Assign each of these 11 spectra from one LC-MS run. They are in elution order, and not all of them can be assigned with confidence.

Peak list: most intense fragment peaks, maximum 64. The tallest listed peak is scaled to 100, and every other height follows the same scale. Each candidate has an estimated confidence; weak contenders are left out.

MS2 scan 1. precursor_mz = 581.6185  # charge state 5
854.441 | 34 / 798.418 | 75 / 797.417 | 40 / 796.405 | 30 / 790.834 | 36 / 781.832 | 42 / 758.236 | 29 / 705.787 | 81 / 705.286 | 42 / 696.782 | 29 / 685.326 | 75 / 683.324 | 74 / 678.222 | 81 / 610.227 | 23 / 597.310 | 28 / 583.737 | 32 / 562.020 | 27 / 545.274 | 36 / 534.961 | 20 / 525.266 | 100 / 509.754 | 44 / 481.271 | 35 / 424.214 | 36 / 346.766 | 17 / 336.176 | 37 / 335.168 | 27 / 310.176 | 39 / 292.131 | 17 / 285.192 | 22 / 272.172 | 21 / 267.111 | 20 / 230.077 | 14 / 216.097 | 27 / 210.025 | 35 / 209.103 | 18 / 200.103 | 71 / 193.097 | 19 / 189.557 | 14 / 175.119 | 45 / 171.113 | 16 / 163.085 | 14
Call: NDEHAC[Carbamidomethyl]HC[Carbamidomethyl]SEDC[Carbamidomethyl]LEKGDC[Carbamidomethyl]C[Carbamidomethyl]TNYK at M+2 (prob. 90%)
Marked peaks: y4+ = 525.266, b11++ = 678.222, y2+ = 310.176, y3+ = 424.214, b12++ = 758.236, b2+ = 230.077

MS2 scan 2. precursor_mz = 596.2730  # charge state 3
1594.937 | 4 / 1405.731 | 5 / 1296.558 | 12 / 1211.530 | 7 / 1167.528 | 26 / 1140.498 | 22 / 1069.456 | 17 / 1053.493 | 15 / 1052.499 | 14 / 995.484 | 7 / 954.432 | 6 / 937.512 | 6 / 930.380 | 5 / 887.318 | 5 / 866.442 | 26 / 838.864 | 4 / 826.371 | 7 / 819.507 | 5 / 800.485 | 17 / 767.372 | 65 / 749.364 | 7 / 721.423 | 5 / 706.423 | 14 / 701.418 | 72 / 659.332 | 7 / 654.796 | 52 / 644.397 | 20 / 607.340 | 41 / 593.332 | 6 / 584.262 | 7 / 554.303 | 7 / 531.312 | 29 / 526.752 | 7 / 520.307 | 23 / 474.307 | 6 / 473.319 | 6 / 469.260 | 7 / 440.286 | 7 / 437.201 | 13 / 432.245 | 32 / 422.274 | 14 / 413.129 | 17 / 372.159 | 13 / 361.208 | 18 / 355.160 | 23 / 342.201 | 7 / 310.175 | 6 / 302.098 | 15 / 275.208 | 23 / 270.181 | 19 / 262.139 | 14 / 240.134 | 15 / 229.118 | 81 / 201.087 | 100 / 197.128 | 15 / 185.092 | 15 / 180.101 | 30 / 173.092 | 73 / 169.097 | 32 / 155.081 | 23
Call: no confident match

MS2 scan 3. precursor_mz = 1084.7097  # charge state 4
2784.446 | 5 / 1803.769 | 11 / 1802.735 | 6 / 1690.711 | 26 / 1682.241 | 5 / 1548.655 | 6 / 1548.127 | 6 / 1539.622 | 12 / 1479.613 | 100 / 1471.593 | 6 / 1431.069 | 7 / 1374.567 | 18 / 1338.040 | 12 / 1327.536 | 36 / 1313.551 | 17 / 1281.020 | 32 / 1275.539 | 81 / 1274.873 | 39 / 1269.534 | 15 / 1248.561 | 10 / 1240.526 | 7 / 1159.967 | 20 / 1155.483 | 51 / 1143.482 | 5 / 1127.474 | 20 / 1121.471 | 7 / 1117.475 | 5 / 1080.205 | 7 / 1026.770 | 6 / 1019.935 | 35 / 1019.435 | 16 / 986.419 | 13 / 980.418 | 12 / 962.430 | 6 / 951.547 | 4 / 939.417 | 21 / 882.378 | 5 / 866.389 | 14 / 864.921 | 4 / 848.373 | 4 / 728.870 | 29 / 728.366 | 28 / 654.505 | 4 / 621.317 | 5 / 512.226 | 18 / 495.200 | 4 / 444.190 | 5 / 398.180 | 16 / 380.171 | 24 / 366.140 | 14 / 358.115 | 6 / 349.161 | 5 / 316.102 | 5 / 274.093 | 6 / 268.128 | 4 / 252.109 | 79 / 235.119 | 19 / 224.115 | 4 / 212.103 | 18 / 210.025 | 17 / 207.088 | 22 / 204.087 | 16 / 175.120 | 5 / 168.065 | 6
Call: YPHNPNMTPSTHPNADLESNFC[Carbamidomethyl]RN[Deamidated]PDGDSEGPWC[Carbamidomethyl]YTR at M+1 (prob. 60%); alternatively YPHNPNMTPSTHPNADLESN[Deamidated]FC[Carbamidomethyl]RNPDGDSEGPWC[Carbamidomethyl]YTR at M+1 (prob. 25%)
Marked peaks (top candidate): y25++ = 1479.613, y9+ = 1155.483, y11+ = 1327.536, y21++ = 1281.020, y29++ = 1690.711, b3-H2O+ = 380.171, y7+ = 939.417, y29+++ = 1127.474, y19++ = 1159.967, b4+ = 512.226, b3+ = 398.180, y13+ = 1539.622, y24++ = 1431.069, b11+ = 1240.526, precursor-NH3++++ = 1080.205, b10-H2O+ = 1121.471, y26++ = 1548.127, int(PHN) = 349.161, y6+ = 882.378, int(PNMT) = 444.190, y1+ = 175.120, b4-NH3+ = 495.200

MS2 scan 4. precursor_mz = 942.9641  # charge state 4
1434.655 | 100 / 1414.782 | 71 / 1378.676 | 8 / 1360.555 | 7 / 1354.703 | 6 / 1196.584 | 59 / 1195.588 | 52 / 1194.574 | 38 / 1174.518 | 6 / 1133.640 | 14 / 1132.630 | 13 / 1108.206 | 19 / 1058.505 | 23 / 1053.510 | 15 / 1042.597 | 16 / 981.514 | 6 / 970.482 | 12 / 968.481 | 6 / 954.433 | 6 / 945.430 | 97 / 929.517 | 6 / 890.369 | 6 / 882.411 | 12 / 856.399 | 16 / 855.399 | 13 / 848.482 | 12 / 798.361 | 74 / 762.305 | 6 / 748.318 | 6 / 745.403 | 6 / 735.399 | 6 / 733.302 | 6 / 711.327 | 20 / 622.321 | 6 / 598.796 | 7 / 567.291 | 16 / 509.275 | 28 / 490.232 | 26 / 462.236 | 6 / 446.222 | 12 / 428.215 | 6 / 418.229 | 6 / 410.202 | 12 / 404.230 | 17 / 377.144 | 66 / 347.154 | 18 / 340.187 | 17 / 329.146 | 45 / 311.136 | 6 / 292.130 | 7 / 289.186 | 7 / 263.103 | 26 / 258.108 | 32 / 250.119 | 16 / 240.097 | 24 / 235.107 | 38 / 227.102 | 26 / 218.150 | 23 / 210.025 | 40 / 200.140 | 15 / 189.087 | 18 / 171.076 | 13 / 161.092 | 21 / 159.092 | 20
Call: unidentified

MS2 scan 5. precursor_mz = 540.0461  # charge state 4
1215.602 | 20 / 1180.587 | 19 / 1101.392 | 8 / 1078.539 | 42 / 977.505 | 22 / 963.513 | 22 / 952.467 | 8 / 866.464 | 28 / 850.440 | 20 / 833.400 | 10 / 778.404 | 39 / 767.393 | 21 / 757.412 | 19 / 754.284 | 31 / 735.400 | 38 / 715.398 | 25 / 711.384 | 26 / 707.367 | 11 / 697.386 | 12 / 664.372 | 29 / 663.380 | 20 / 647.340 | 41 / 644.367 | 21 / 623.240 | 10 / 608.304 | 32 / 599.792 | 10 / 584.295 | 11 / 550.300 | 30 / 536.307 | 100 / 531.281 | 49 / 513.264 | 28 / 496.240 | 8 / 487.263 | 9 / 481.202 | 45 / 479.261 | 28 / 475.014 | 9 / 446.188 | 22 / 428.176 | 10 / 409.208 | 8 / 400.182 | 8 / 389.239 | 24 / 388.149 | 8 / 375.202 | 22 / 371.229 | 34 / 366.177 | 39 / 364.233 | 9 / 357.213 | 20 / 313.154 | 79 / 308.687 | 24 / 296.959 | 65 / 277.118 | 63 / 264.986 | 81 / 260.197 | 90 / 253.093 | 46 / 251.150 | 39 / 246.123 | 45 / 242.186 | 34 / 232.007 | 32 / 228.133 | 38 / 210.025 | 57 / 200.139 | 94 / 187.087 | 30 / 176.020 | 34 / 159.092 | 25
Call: LKDSSIALLHDIDAQFEIK at M+1 (prob. 99%)
Marked peaks: y4+ = 536.307, y2+ = 260.197, b5+ = 531.281, int(HDID) = 481.202, y9+ = 1078.539, y5-NH3+ = 647.340, int(LHD) = 366.177, y6+ = 735.400, b2+ = 242.186, y3-H2O+ = 371.229, y10++ = 608.304, y5+ = 664.372, b5-H2O+ = 513.264, int(LLHD) = 479.261, b13++ = 711.384, b7+ = 715.398, y3+ = 389.239, y8+ = 963.513, b6+ = 644.367, b3+ = 357.213, y10+ = 1215.602, b7-H2O+ = 697.386, y10-NH3++ = 599.792, y7-NH3+ = 833.400, int(LLH) = 364.233

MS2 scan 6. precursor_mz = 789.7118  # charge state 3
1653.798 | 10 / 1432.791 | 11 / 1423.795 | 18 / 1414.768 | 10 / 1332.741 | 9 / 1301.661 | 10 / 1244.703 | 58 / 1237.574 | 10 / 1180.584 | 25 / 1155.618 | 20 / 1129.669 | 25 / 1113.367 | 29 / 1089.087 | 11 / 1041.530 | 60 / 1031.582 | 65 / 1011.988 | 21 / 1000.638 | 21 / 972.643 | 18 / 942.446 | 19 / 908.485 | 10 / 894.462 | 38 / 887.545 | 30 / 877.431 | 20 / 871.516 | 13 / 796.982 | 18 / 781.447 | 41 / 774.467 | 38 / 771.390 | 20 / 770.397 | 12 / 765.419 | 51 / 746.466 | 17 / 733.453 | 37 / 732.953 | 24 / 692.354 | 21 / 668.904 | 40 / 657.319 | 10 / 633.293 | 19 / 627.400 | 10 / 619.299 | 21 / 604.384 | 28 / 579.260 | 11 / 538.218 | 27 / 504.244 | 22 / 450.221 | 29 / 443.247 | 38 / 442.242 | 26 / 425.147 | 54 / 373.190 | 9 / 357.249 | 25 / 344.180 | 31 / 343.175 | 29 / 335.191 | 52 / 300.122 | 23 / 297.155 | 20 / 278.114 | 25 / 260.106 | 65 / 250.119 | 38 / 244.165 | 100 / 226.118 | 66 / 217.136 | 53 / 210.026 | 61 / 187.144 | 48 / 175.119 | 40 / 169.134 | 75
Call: NYM[Oxidation]IGSVQGNMLFEGTSYLPK at M+2 (prob. 75%); alternatively NYMIGSVQGNM[Oxidation]LFEGTSYLPK at M+2 (prob. 15%)
Marked peaks (top candidate): y2+ = 244.165, b2-H2O+ = 260.106, y9+ = 1041.530, b3+ = 425.147, y7+ = 765.419, a2+ = 250.119, y8+ = 894.462, b2+ = 278.114, y3+ = 357.249, y8-NH3+ = 877.431

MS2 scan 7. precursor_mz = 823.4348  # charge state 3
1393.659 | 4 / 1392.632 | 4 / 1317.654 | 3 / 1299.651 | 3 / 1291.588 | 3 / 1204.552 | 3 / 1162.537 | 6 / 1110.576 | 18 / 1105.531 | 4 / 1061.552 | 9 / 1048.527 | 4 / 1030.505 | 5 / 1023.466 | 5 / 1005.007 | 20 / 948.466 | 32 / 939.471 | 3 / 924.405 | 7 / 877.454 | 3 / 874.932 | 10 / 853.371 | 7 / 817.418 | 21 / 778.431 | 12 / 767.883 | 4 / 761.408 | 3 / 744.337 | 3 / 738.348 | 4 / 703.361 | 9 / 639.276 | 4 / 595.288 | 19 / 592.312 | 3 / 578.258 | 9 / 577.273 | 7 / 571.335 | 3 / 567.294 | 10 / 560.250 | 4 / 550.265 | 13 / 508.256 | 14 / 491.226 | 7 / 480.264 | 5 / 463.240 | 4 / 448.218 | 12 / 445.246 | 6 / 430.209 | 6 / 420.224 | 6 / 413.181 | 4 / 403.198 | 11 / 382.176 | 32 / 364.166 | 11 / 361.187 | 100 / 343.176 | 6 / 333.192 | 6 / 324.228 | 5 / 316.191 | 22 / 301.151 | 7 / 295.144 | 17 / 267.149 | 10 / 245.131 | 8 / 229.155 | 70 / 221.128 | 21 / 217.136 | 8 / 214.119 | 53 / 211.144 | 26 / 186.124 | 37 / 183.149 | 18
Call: TFPLIFDVEASSLGPDANVYRR at M+1 (prob. 90%)
Marked peaks: y17++ = 948.466, a2+ = 221.128, y15++ = 817.418, y18++ = 1005.007, y6+ = 778.431, y16++ = 874.932, y13++ = 703.361, y19++ = 1061.552, y9-NH3+ = 1030.505, y14++ = 767.883, y6-NH3+ = 761.408, y12-NH3+ = 1317.654

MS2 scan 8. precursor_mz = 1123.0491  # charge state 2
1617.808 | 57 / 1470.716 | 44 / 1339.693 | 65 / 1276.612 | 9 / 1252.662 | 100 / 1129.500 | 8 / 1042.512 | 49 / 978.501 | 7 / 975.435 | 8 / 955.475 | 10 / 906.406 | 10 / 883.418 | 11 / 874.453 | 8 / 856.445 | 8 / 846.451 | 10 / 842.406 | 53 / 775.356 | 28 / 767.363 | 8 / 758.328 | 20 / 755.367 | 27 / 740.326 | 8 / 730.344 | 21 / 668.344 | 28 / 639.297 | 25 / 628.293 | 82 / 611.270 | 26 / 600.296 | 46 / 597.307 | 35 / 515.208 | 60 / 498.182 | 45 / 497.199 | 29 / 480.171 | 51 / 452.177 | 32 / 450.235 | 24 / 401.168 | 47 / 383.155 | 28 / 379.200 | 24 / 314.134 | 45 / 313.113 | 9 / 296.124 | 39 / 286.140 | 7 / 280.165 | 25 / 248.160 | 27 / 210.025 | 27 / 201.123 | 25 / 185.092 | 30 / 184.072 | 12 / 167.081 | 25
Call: PSESNIFMSPISISSAFAMTK (prob. 99%)
Error: +1.3 ppm
Marked peaks: y12+ = 1252.662, b6+ = 628.293, y13+ = 1339.693, b5+ = 515.208, y15+ = 1617.808, y8+ = 842.406, y10+ = 1042.512, b4+ = 401.168, a6+ = 600.296, b3+ = 314.134, b5-NH3+ = 498.182, y14+ = 1470.716, b3-H2O+ = 296.124, y5+ = 597.307, b2+ = 185.092, b5-H2O+ = 497.199, y6+ = 668.344, b7+ = 775.356, b4-H2O+ = 383.155, y2+ = 248.160, y7+ = 755.367, b6-NH3+ = 611.270, b2-H2O+ = 167.081, int(IS) = 201.123, y4+ = 450.235, y3+ = 379.200, b7-NH3+ = 758.328, b8+ = 906.406, y9+ = 955.475, b9-H2O+ = 975.435, a3+ = 286.140

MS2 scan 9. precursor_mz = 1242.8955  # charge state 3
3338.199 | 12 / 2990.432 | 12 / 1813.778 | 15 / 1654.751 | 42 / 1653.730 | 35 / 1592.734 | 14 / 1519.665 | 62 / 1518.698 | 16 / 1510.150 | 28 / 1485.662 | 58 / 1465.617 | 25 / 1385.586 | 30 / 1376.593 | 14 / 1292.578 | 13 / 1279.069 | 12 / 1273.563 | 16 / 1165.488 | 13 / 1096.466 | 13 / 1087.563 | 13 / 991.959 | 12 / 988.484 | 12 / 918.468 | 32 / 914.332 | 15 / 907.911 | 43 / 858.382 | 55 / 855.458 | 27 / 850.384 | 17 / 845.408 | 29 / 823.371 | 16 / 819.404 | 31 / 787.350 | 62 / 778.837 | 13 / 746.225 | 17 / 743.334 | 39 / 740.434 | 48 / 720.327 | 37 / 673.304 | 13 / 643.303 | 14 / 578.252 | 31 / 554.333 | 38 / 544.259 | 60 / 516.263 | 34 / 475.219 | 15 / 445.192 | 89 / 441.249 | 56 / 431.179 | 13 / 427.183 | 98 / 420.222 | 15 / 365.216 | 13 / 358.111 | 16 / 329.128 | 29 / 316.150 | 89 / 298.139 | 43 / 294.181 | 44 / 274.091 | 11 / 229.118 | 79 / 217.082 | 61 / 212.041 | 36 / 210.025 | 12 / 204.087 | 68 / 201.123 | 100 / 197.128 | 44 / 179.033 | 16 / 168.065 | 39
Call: DISEVFPGIPDHLDAAVVC[Carbamidomethyl]PAPDC[Carbamidomethyl]EEDSVIFFK, carrying a potassium ion in place of a proton (+37.956 Da) at an undetermined site (prob. 90%)
Marked peaks: a2+ = 201.123, b4-H2O+ = 427.183, b3+ = 316.150, b4+ = 445.192, b2+ = 229.118, b14++ = 787.350, int(SE) = 217.082, b5+ = 544.259, y12+ = 1485.662, y3+ = 441.249, b16++ = 858.382, y6+ = 740.434, y2+ = 294.181, b17++ = 907.911, b3-H2O+ = 298.139, y12++ = 743.334, y4+ = 554.333, y14+ = 1653.730, a5+ = 516.263, int(C[Carbamidomethyl]PA) = 329.128, b8+ = 845.408, y27-NH3++ = 1510.150, y7+ = 855.458, int(PDC[Carbamidomethyl]EED) = 746.225, y10+ = 1273.563, y27++ = 1518.698, y15+ = 1813.778, y24-NH3++ = 1376.593, y13++ = 778.837, int(EDSV) = 431.179, int(PGIP) = 365.216, y22++ = 1279.069

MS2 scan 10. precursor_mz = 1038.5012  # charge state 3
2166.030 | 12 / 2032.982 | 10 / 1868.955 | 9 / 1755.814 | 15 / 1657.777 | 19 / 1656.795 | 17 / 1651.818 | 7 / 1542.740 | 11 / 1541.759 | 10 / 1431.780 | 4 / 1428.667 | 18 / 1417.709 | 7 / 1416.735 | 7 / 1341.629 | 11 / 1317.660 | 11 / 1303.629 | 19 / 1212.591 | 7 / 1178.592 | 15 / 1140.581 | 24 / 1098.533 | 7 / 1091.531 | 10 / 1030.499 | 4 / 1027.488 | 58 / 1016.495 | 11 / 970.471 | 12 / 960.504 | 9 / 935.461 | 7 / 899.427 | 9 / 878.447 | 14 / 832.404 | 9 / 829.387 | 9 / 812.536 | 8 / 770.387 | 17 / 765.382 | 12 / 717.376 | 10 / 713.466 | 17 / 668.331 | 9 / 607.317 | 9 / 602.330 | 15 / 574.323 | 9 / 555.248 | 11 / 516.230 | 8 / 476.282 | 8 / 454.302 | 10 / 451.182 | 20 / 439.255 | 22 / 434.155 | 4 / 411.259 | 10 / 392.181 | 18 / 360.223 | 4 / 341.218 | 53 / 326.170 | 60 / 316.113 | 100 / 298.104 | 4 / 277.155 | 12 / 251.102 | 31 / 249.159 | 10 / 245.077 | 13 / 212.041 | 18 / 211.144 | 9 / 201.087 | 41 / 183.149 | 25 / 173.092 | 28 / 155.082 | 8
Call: LSETGDRNHQTTVESRQGSGGQPGPTGSNR at M+3 (prob. 55%)
Marked peaks: y11+ = 1027.488, y25-NH3++ = 1303.629, y10+ = 970.471, y16+ = 1542.740

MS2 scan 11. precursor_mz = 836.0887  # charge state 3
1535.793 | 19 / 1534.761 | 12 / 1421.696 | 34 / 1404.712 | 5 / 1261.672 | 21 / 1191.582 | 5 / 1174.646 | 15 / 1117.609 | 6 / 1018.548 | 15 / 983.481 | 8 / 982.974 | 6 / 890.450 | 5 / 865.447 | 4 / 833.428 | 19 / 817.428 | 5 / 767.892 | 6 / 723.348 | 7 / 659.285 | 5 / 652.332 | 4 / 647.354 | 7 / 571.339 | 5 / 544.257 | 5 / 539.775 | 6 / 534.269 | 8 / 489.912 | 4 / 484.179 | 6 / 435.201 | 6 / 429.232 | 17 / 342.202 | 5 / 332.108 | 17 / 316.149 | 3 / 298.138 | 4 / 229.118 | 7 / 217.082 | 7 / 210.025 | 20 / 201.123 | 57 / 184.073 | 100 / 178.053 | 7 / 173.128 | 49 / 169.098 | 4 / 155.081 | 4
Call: SLIDISEDVLC[Carbamidomethyl]SGVK[Carbamidomethyl]WLVMER (prob. 75%)
Marked peaks: b2+ = 201.123, a2+ = 173.128, y11+ = 1421.696, y10+ = 1261.672, y6+ = 833.428, int(SED) = 332.108, b4+ = 429.232, y9+ = 1174.646, y7+ = 1018.548, y12+ = 1534.761, y4+ = 534.269, y16++ isotope = 983.481, y5+ = 647.354, int(SE) = 217.082, int(ID) = 229.118, y3+ = 435.201, y12++ = 767.892, y16++ = 982.974, y8+ = 1117.609, int(LID) = 342.202, y13++ = 817.428, int(DIS-H2O) = 298.138, int(DIS) = 316.149

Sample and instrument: In terms of species, the sample is from Salmo salar. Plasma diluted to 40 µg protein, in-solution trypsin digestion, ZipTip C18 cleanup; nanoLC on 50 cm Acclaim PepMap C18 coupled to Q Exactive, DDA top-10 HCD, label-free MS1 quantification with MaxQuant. The sample: material: blood plasma. The digest was prepared with trypsin. Spectrometer: Q Exactive.